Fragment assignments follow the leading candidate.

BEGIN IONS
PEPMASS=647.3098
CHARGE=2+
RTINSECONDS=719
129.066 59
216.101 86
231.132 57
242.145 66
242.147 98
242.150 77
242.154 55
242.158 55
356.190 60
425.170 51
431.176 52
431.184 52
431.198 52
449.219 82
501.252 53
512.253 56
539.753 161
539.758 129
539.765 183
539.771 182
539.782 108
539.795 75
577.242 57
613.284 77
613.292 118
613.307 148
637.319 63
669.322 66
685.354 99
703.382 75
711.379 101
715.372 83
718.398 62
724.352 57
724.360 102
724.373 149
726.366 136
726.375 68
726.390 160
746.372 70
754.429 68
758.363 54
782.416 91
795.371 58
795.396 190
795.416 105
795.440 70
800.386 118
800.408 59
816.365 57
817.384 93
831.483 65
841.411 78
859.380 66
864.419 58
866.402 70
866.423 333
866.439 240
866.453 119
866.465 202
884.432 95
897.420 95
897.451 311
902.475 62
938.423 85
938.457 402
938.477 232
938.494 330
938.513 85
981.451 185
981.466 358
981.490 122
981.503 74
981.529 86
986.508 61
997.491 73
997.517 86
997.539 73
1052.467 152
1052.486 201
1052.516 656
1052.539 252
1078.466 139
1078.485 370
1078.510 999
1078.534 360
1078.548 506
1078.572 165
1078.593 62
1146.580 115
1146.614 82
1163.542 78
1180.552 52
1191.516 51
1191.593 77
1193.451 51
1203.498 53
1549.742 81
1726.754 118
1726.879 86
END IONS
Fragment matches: 637.32 y(5) | 724.36 y(6) +S | 795.40 y(7) +A | 866.44 y(8) +A | 981.47 y(9) +D | 1078.51 y(10) +P | 539.77 y(10)(2+) | 216.10 b(2) +TN | 884.43 b(9) | 997.52 b(10) +I | 795.37 b(8)-18 | 866.40 b(9)-18
Candidate: TNPDAASRAIDY
Match probability: 99%
PTMs: none; Elemental formula: C54H84N16O21; Calculated monoisotopic mass: 1292.5997 Da; Precursor mass error: +4.1 ppm; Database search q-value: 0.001; Species: Homo sapiens; Measured neutral mass: 1292.605 Da; Order not fixed by the main ion series: T1-N2, R8-A9, D11-Y12

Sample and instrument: Species of origin: Homo sapiens. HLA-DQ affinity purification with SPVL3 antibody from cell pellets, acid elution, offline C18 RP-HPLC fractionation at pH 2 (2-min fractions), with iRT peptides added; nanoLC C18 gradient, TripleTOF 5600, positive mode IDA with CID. The sample: run type: fraction series; strain: IHW09031; material: HLA-homozygous B lymphoblastoid cells; medium: RPMI with 15% fetal bovine serum and sodium pyruvate; extract: HLA-DQ-bound peptides (SPVL3 antibody affinity eluate); fraction: RP-HPLC fraction 18. Keep in mind that nobody digested this sample with a protease before measuring it. What were the spectra measured on? TripleTOF 5600.